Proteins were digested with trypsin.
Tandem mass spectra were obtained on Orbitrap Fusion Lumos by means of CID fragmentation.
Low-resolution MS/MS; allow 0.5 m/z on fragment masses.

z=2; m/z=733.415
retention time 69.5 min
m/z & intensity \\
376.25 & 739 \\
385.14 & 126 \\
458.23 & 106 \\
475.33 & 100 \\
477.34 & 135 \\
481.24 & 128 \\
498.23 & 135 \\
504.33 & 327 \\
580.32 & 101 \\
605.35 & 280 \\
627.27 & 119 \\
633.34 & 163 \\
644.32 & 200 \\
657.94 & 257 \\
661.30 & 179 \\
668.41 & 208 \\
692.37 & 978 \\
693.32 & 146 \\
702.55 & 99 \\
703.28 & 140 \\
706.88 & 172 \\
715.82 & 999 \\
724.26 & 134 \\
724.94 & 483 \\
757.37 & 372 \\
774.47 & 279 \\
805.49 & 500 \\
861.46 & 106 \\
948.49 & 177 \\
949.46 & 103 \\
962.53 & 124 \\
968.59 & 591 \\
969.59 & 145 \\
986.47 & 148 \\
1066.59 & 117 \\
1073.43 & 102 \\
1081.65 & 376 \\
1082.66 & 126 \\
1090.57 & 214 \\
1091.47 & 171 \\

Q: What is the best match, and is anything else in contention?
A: GNNVLYISTQK[TMT6plex]
Match confidence: near certain, 99%

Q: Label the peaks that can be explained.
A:
376.25  y_1
385.14  b_4
481.24  b_5-NH3
498.23  b_5
504.33  y_2
605.35  y_3
633.34  a_6
644.32  b_6-NH3
661.30  b_6
692.37  y_4
693.32  y_4 iso1
724.26  precursor-H2O++
757.37  b_7-NH3
774.47  b_7
805.49  y_5
861.46  b_8
962.53  b_9
968.59  y_6
969.59  y_6 iso1
1073.43  b_10-NH3
1081.65  y_7
1082.66  y_7 iso1
1090.57  b_10
1091.47  b_10 iso1

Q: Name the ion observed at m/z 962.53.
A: m/z 962.53: b_9, the first 9 residues (GNNVLYIST), charge 1+.

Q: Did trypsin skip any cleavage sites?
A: Missed sites: 0.

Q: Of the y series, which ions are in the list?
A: y1, y2, y3, y4, y5, y6 and y7.